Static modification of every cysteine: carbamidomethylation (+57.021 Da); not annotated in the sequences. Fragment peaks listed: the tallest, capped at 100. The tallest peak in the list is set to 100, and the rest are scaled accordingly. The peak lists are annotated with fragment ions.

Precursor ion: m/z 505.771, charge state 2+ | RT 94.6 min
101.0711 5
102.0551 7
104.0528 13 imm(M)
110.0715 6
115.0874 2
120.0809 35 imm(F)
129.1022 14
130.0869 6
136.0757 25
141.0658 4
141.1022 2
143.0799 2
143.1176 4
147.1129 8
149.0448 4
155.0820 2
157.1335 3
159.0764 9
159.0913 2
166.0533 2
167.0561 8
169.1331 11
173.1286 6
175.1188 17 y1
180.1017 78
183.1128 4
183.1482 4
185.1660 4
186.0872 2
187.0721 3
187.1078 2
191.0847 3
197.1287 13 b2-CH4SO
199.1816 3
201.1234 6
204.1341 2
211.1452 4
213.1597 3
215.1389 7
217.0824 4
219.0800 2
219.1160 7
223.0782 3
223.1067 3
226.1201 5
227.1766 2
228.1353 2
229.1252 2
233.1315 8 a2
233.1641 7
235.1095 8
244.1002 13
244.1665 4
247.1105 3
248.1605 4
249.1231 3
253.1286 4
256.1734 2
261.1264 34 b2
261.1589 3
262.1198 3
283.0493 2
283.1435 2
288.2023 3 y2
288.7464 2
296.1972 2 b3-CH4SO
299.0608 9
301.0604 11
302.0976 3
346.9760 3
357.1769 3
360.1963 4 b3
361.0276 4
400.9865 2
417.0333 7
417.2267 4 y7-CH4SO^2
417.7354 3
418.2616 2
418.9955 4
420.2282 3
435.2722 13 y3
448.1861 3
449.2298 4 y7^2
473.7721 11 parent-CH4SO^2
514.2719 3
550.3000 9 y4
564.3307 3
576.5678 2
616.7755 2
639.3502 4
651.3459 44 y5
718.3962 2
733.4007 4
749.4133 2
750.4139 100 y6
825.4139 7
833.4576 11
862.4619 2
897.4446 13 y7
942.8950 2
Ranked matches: {"LM[+15.9949]VTDFIR": "high"}
Formula: C45H75N11O13S
Calculated monoisotopic mass: 1009.5267 Da
Matched intensity: 42%
Neutral mass: 1009.527 Da

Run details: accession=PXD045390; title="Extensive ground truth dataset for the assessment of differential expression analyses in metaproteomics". Digestion was done with trypsin. Setup: Orbitrap Exploris 480, HCD.